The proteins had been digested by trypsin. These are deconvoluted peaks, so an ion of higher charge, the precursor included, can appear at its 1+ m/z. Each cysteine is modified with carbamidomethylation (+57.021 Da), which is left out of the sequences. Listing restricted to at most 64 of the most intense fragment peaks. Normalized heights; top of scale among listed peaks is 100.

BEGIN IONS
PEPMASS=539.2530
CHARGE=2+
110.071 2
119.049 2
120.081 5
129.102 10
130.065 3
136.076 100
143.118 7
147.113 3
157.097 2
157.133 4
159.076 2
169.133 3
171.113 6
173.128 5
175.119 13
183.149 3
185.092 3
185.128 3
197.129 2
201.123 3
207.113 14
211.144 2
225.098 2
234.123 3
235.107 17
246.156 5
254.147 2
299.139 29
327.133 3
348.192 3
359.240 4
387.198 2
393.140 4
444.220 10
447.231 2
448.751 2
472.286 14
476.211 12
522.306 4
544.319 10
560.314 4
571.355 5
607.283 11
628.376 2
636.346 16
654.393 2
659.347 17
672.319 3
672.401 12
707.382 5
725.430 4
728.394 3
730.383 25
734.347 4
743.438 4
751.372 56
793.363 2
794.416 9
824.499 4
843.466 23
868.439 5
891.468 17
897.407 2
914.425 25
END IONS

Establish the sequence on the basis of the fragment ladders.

In neutral form, the 2+ precursor at m/z 539.2530 has a mass of 1076.491 Da.

Starting from water plus a proton (19.018), the y series reads from the C-terminus:
y1 175.119: +156.101 = R
y2 246.156: +71.037 = A
y3 359.240: +113.084 = L/I
y4 522.306: +163.066 = Y
y5 636.346: +114.040 = N
y6 751.372: +115.026 = D
MH+ exceeds the last y ion by 326.13, corresponding to maybe Y + Y

What the steps support is {326.13}DNYLAR; they leave the rest open. I and L are not distinguished.

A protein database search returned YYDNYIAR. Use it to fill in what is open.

- YY: calculated 326.127, observed 326.13
The whole peptide comes to 1076.493 Da, against 1076.491 measured.

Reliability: almost certain
Explained peaks:
136.076  imm(Y)
157.133  internal IA-CO
175.119  y1
185.128  internal IA
246.156  y2
299.139  a2
327.133  b2
348.192  internal YIA
359.240  y3
393.140  internal YDN
522.306  y4
636.346  y5
734.347  y6-NH3
751.372  y6
897.407  y7-NH3